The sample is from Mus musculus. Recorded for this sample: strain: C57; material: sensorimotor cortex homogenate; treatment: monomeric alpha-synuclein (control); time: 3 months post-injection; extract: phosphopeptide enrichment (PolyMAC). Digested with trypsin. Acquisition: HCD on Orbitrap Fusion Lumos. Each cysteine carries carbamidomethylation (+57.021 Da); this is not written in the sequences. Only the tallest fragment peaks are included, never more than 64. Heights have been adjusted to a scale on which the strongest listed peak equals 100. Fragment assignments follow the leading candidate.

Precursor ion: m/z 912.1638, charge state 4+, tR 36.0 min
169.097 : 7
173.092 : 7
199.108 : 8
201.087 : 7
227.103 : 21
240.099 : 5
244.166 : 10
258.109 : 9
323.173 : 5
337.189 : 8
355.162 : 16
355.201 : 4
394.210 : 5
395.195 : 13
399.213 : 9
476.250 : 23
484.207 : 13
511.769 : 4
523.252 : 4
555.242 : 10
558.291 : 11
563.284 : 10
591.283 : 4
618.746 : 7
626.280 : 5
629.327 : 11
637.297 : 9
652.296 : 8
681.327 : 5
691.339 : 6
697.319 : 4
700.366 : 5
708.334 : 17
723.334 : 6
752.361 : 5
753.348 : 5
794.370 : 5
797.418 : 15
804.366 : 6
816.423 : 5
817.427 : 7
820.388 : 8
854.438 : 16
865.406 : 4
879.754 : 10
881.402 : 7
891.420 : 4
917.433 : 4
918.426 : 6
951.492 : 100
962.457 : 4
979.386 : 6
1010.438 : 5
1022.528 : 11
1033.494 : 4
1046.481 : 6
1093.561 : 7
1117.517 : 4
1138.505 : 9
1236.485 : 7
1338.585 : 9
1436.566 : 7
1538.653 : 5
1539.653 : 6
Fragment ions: 169.097 is internal PA, 173.092 is a2, 199.108 is internal EP-CO, 201.087 is b2, 227.103 is internal EP, 240.099 is internal EQ-H2O, 244.166 is y2, 258.109 is internal EQ, 323.173 is internal APGP, 337.189 is internal PAPA, 355.162 is internal EQP, 355.201 is internal PEK, 394.210 is internal PGPAA, 395.195 is internal PEPA, 399.213 is y9^2+, 476.250 is y11^2+, 484.207 is internal EEQP, 511.769 is y12^2+, 523.252 is internal PAPEQ, 555.242 is internal PEQEA, 558.291 is y6, 563.284 is internal PEPAPA, 626.280 is internal PEQEAA, 629.327 is y7, 652.296 is internal PAPEQE, 700.366 is y8, 753.348 is b7-H3PO4, 797.418 is y9, 854.438 is y10, 881.402 is b9-H3PO4, 951.492 is y11, 979.386 is b9, 1022.528 is y12, 1093.561 is y13, 1338.585 is b13-H3PO4, 1436.566 is b13
First choice: AEPEKS[Phospho]EGAAEEQPEPAPAPEQEAAAPGPAAGGEAPK
How sure: 90%
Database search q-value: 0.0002
Organism: Mus musculus
Precursor neutral mass: 3644.626 Da